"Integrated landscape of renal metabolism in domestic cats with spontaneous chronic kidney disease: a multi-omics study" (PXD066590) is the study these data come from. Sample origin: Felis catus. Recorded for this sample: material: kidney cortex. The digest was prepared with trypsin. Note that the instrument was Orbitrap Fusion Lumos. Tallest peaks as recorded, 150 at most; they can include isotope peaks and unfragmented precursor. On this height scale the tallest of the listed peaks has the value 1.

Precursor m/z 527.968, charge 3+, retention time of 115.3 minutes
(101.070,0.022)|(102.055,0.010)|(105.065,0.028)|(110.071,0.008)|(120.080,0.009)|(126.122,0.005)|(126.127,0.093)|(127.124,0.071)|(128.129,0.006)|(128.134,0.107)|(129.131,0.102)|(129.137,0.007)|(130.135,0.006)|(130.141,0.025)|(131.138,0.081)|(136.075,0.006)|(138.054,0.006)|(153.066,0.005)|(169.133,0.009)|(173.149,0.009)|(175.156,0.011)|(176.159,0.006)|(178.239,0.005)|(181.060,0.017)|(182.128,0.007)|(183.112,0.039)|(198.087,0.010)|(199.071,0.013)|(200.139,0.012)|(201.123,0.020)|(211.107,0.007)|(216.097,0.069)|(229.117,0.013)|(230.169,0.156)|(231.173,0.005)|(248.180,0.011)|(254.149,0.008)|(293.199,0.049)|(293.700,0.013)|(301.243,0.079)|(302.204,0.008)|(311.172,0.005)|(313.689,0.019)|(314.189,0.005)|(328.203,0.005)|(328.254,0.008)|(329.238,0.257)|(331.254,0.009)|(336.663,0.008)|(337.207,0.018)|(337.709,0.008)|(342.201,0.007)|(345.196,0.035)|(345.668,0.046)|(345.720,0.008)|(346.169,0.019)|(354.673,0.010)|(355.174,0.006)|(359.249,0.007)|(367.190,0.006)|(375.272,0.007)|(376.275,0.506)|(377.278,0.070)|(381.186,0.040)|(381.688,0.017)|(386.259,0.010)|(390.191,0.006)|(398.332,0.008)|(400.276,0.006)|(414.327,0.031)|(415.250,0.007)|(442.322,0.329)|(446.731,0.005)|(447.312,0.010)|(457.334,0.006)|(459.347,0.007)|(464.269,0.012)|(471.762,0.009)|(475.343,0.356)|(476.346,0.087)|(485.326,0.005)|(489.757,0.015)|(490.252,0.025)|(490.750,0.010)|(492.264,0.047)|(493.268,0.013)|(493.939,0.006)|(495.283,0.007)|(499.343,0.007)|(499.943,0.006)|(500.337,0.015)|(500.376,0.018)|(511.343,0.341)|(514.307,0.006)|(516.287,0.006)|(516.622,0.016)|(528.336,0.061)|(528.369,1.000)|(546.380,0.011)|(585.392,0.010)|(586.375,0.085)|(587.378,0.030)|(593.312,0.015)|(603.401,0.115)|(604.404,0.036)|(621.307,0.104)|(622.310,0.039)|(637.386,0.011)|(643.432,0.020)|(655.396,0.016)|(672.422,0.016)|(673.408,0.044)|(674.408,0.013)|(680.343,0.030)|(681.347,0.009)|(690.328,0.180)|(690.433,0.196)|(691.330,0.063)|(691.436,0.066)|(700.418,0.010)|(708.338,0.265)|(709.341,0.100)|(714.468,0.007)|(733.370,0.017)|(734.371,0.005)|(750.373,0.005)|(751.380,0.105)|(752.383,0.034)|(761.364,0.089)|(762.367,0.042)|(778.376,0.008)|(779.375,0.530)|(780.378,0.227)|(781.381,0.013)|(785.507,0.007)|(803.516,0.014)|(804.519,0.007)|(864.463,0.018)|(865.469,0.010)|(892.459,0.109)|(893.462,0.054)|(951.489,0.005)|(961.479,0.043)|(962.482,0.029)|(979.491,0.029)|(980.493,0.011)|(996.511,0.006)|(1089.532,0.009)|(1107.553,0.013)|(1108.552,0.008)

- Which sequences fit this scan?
  [+229.1629]-DFESALSQVK[+229.1629]
Confidence: very strong

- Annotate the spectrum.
  y1 376.275; y2 475.343; y3 603.401; y3++ 302.204; y4 690.433; y4++ 345.720; y5 803.516; b1 345.196; b2 492.264; b3 621.307; b4 708.338; b5 779.375; b6 892.459; b7 979.491; b8 1107.553; y1-NH3 359.249; y2-H2O 457.334; y3-H2O 585.392; y3-NH3 586.375; y4-H2O 672.422; y4-NH3 673.408; y4-NH3++ 337.207; y5-H2O 785.507; b4-H2O 690.328; b5-H2O 761.364; b7-H2O 961.479; b8-H2O 1089.532; a2 464.269; a3 593.312; a4 680.343; a5 751.380; a6 864.463; a7 951.489; int(LS-H2O) 183.112; int(SQ-H2O) 198.087; int(LS) 201.123; int(SQ) 216.097; immonium Q 101.070; immonium E 102.055; immonium F 120.080; intact tag 230.169; reporter ion 126.122; reporter ion 126.127; reporter ion 127.124; reporter ion 128.129; reporter ion 128.134; reporter ion 129.131; reporter ion 129.137; reporter ion 130.135; reporter ion 130.141; reporter ion 131.138; intact tag iso1 231.173; y4-NH3++ iso1 337.709; y1 iso1 377.278; y2 iso1 476.346; b2 iso1 493.268; y3-NH3 iso1 587.378; y3 iso1 604.404; b3 iso1 622.310; y4-NH3 iso1 674.408; a4 iso1 681.347; b4-H2O iso1 691.330; y4 iso1 691.436; b4 iso1 709.341; a5 iso1 752.383; b5-H2O iso1 762.367; b5 iso1 780.378; b5 iso2 781.381; y5 iso1 804.519; a6 iso1 865.469; b6 iso1 893.462; b7-H2O iso1 962.482; b7 iso1 980.493; b8 iso1 1108.552

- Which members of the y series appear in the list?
  y1, y2, y3, y4 and y5.